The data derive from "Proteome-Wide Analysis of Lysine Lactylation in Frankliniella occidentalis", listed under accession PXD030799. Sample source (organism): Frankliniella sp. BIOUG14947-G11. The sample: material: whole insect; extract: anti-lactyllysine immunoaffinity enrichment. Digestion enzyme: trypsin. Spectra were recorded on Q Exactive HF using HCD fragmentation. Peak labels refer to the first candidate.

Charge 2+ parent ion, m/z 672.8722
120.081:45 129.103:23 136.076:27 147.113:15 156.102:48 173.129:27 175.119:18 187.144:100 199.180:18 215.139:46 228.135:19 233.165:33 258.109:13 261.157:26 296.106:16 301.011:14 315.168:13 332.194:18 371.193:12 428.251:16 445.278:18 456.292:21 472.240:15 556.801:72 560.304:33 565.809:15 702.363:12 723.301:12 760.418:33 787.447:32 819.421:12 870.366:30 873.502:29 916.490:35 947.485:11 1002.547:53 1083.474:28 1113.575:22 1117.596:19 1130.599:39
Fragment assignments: 147.113 [y1 +K], 261.157 [y2 +N], 332.194 [y3 +A], 445.278 [y4 +L], 560.304 [y5 +D], 760.418 [y6 +K(+72.02)], 873.502 [y7 +L], 1002.547 [y8 +E], 1130.599 [y9 +Q], 565.809 [y9++], 215.139 [b2 +TL], 472.240 [b4 +QE], 129.103 [y1-H2O], 315.168 [y3-NH3], 428.251 [y4-NH3], 1113.575 [y9-NH3], 556.801 [y9-H2O++], 187.144 [a2], 258.109 [internal QE], 371.193 [internal LQE]
Peptide: TLQELK(+72.02)DLANK
Confidence in the match: 0.90
Mods: lactylation on K6 | Calculated mass: 1343.7296 Da | Precursor error: +0.2 ppm | Cleavages seen: 9 of 10 | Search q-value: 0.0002 | Protein: transketolase (LOC113216888, A0A6J1TID0) | Position in protein: 11-21 | Observed mass: 1343.730 Da